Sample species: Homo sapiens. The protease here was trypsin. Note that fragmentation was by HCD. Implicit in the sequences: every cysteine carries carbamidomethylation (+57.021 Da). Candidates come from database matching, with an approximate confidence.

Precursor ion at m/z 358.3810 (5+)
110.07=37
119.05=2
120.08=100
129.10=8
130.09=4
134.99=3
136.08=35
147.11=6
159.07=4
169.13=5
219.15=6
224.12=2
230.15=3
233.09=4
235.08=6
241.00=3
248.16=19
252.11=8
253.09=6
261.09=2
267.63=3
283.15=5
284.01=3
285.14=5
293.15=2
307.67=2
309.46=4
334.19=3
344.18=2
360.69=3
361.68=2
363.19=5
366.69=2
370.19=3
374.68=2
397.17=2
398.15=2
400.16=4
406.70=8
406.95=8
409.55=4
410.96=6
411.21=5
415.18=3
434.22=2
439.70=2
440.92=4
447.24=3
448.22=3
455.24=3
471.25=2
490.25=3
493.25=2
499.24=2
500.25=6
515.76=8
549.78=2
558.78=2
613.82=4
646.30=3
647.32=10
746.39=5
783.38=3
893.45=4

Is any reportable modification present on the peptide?
None.

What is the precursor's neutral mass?
1786.869 Da, which is the difference m/z − 1.00728 multiplied by 5.

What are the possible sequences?
* FYNHPVHFVFHDTK - almost certain

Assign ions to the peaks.
110.07 [immonium H], 120.08 [immonium F], 129.10 [y1-H2O], 130.09 [y1-NH3], 136.08 [immonium Y], 147.11 [y1], 224.12 [int. NH-CO], 230.15 [y2-H2O], 248.16 [y2], 252.11 [int. NH], 253.09 [int. HD], 283.15 [a2], 285.14 [int. HF], 334.19 [int. HPV], 344.18 [y8^3+], 363.19 [y3], 400.16 [int. FHD], 409.55 [y10^3+], 415.18 [int. YNH], 439.70 [b7-NH3^2+], 447.24 [y7^2+], 448.22 [b7^2+], 455.24 [y11^3+], 471.25 [int. HPVH], 493.25 [y12^3+], 499.24 [int. VFHD], 500.25 [y4], 515.76 [y8^2+], 613.82 [y10^2+], 647.32 [y5], 746.39 [y6], 893.45 [y7]

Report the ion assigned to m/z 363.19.
Ion: y3. m/z: 363.19. Corresponds to the last 3 residues (DTK), charge 1+.

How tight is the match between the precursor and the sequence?
The expected m/z is 358.3789, making the error +5.9 ppm.

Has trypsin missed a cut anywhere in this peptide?
There are none.